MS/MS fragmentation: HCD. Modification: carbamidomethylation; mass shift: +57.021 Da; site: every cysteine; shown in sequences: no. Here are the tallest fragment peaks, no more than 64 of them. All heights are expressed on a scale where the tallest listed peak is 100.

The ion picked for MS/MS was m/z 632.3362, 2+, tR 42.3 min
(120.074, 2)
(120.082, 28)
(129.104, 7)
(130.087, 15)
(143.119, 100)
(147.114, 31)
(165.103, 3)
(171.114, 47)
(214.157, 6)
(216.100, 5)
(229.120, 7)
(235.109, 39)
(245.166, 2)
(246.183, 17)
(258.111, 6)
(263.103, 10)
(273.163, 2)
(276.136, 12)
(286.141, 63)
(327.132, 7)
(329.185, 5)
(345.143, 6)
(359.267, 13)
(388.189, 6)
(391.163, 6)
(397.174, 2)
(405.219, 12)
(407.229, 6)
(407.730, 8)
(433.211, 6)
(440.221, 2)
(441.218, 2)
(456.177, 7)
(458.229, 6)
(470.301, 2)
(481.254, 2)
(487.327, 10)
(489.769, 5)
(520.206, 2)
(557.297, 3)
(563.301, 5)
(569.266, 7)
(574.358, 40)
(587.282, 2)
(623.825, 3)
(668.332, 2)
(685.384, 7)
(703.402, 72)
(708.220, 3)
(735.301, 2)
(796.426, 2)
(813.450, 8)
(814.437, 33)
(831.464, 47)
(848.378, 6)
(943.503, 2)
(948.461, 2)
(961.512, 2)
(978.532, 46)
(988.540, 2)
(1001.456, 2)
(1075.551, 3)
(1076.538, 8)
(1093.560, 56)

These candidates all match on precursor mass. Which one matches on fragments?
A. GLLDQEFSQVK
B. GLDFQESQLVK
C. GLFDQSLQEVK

B fits best.

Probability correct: 0.99
Marked peaks: 147.114 [y1], 246.183 [y2], 359.267 [y3], 487.327 [y4], 574.358 [y5], 703.402 [y6], 831.464 [y7], 978.532 [y8], 489.769 [y8^2+], 1093.560 [y9], 171.114 [b2], 286.141 [b3], 433.211 [b4], 129.104 [y1-H2O], 130.087 [y1-NH3], 470.301 [y4-NH3], 813.450 [y7-H2O], 814.437 [y7-NH3], 407.229 [y7-H2O^2+], 961.512 [y8-NH3], 481.254 [y8-NH3^2+], 1075.551 [y9-H2O], 1076.538 [y9-NH3], 1001.456 [b9-NH3], 143.119 [a2], 405.219 [a4], 623.825 [p-NH3^2+], 216.100 [internal-SQ], 229.120 [internal-LD], 235.109 [internal-DF-CO], 258.111 [internal-QE], 263.103 [internal-DF], 276.136 [internal-FQ], 327.132 [internal-QES-H2O], 329.185 [internal-SQL], 345.143 [internal-QES], 391.163 [internal-DFQ], 458.229 [internal-ESQL], 520.206 [internal-DFQE], 120.082 [imm(F)]